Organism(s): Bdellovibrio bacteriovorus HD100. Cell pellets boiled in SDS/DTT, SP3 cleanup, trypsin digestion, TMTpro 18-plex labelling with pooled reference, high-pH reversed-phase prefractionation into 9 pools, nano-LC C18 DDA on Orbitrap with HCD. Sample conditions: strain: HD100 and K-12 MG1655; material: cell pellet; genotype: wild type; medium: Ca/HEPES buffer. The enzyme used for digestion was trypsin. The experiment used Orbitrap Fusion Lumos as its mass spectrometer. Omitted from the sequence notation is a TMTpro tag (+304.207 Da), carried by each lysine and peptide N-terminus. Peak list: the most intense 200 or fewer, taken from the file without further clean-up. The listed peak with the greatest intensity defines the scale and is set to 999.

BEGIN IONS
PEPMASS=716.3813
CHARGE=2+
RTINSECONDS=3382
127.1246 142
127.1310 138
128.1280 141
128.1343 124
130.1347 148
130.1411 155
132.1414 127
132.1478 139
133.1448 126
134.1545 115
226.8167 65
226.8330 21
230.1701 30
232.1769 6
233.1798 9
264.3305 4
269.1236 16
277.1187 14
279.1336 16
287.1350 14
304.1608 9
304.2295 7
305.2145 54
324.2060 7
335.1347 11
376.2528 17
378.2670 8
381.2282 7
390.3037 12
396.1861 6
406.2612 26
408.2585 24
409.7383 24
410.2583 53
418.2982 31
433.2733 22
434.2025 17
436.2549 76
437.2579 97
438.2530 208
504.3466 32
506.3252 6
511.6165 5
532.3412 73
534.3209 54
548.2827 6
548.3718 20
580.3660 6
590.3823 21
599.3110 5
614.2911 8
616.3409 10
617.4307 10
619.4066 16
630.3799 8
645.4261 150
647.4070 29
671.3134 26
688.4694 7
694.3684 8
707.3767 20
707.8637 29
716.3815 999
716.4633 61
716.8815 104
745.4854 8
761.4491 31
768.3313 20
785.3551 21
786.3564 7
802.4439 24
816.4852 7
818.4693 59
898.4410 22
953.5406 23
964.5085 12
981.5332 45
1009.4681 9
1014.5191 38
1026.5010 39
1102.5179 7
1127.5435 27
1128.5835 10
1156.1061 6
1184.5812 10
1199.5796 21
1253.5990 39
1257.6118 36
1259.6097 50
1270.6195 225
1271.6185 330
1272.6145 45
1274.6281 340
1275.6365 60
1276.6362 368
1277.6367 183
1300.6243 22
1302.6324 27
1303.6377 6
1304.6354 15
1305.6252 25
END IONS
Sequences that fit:
1) TQINGYFER 99%
Mods: only the fixed ones
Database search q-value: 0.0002
Source protein: Transcriptional regulator, MarR family (Bd0646, Q6MQ39)
Location: 160-168
Species: Bdellovibrio bacteriovorus
Order taken from the database: E8-R9
Explained peaks: 304.1608: y2+, 614.2911: y4+, 671.3134: y5+, 785.3551: y6+, 898.4410: y7+, 1026.5010: y8+, 406.2612: b1+, 534.3209: b2+, 647.4070: b3+, 761.4491: b4+, 818.4693: b5+, 981.5332: b6+, 287.1350: y2-NH3+, 434.2025: y3-NH3+, 768.3313: y6-NH3+, 1009.4681: y8-NH3+, 630.3799: b3-NH3+, 964.5085: b6-NH3+, 378.2670: a1+, 506.3252: a2+, 619.4066: a3+, 953.5406: a6+, 707.3767: precursor-H2O++, 707.8637: precursor-NH3++, 716.3815: precursor++, 305.2145: whole tag, 127.1246: tag reporter, 127.1310: tag reporter, 128.1280: tag reporter, 128.1343: tag reporter, 130.1347: tag reporter, 130.1411: tag reporter, 132.1414: tag reporter, 132.1478: tag reporter, 133.1448: tag reporter, 134.1545: tag reporter, 716.8815: precursor++ isotope, 786.3564: y6+ isotope